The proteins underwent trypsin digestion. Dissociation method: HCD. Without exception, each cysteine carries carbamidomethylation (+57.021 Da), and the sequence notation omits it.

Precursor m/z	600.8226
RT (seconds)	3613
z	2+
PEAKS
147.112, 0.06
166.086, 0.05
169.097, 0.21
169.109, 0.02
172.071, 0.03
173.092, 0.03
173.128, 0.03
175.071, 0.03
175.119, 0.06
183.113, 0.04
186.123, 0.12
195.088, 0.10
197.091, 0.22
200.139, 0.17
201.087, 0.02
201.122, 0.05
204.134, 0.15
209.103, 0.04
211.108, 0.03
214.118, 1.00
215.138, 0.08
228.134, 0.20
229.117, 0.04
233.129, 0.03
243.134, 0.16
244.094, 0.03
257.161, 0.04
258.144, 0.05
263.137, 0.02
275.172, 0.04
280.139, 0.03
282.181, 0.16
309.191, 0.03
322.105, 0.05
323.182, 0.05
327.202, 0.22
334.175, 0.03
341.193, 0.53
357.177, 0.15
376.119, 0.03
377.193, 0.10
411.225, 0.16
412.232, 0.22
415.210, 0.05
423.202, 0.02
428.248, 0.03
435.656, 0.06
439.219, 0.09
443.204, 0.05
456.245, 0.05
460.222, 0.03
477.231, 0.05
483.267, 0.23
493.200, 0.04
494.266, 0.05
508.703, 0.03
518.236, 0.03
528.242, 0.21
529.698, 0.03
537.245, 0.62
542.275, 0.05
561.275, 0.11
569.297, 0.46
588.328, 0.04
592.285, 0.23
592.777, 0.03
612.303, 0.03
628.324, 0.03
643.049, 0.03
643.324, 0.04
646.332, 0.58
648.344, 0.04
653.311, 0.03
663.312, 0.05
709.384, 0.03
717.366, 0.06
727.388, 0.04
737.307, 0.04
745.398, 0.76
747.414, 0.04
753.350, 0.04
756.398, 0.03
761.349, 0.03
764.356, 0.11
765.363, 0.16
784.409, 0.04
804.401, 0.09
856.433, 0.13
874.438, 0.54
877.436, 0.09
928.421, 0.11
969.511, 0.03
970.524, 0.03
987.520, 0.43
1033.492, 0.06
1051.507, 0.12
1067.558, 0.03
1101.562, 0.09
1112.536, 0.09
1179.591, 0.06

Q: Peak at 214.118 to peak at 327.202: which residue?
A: Observed 113.084, residue mass 113.084, matched to leucine or isoleucine (L/I).

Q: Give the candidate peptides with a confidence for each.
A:
1. VNLEVYAAHGK 0.99

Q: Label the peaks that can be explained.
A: 147.112 -> y1 | 204.134 -> y2 | 341.193 -> y3 | 412.232 -> y4 | 483.267 -> y5 | 646.332 -> y6 | 745.398 -> y7 | 874.438 -> y8 | 987.520 -> y9 | 494.266 -> y9(2+) | 1101.562 -> y10 | 214.118 -> b2 | 327.202 -> b3 | 456.245 -> b4 | 323.182 -> y3-H2O | 856.433 -> y8-H2O | 969.511 -> y9-H2O | 197.091 -> b2-NH3 | 309.191 -> b3-H2O | 439.219 -> b4-NH3 | 186.123 -> a2 | 428.248 -> a4 | 195.088 -> int(HG) | 200.139 -> int(NL-CO) | 201.122 -> int(EV-CO) | 209.103 -> int(AH) | 211.108 -> int(EV-H2O) | 215.138 -> int(LE-CO) | 228.134 -> int(NL) | 229.117 -> int(EV) | 243.134 -> int(LE) | 263.137 -> int(VY) | 280.139 -> int(AAH) | 334.175 -> int(VYA) | 357.177 -> int(NLE) | 443.204 -> int(YAAH)
Another precursor seems to contribute: SSM(ox)ITWSDQK (2+, m/z 599.77): 175.071 -> b2 | 275.172 -> y2 | 322.105 -> b3 | 477.231 -> y4 | 663.312 -> y5 | 764.356 -> y6 | 877.436 -> y7